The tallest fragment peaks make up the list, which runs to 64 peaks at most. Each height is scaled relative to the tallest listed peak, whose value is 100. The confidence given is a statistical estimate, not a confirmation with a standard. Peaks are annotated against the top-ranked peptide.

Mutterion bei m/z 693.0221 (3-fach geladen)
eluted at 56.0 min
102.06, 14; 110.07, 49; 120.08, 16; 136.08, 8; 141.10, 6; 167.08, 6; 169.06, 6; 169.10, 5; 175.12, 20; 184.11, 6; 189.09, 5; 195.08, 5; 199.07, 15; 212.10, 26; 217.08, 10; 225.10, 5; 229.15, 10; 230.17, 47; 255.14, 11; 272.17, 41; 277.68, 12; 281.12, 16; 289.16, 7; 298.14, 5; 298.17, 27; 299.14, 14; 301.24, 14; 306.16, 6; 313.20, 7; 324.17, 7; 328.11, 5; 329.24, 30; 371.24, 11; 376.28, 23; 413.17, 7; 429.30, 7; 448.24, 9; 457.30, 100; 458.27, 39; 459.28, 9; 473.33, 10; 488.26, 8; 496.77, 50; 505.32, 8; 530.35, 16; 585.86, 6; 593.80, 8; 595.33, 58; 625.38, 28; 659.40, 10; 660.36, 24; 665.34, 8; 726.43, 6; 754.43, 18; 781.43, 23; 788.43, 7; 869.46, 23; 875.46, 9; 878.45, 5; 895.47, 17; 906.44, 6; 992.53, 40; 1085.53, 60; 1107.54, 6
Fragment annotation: 175.12 -> y1 +R | 272.17 -> y2 +P | 371.24 -> y3 +V | 458.27 -> y4 +S | 595.33 -> y5 +H | 298.17 -> y5^2 | 781.43 -> y7 +SV | 895.47 -> y8 +N | 448.24 -> y8^2 | 992.53 -> y9 +P | 496.77 -> y9^2 | 329.24 -> b1 +[+229.1629]-V | 457.30 -> b2 +Q | 625.38 -> b4 +PA | 754.43 -> b5 +E | 869.46 -> b6 +D | 1085.53 -> b8 +TD | 255.14 -> y2-17 | 289.16 -> y5-18^2 | 878.45 -> y8-17 | 488.26 -> y9-17^2 | 301.24 -> a1 | 429.30 -> a2 | 726.43 -> a5 | 141.10 -> internal-PA-28 | 169.10 -> internal-PA | 184.11 -> internal-PN-28 | 189.09 -> internal-DT-28 | 199.07 -> internal-DT-18 | 212.10 -> internal-PN | 217.08 -> internal-DT | 225.10 -> internal-HS | 281.12 -> internal-PNS-18 | 298.14 -> internal-PAE | 299.14 -> internal-PNS | 306.16 -> internal-SVH-18 | 324.17 -> internal-SVH | 413.17 -> internal-PAED | 102.06 -> imm. E | 110.07 -> imm. H | 230.17 -> cleaved tag
Candidate: [+229.1629]-VQPAEDTDPNSVHSVPR
Reliability: high, 99%
Modified residues: a TMT 6/10/11-plex tag on the N-terminus | Backbone bonds with an ion: 13 of 16 | Neutral mass: 2076.044 Da

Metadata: The sample under study is from Canis lupus familiaris. Cerebrospinal fluid proteomes of healthy dogs, dogs with idiopathic epilepsy with or without antiepileptic medication, and dogs with seizures due to structural brain abnormalities were compared. Individual samples were TMT-labelled and multiplexed with a pooled internal standard. Proteins were proteolysed with trypsin. Instrument = Q Exactive Plus.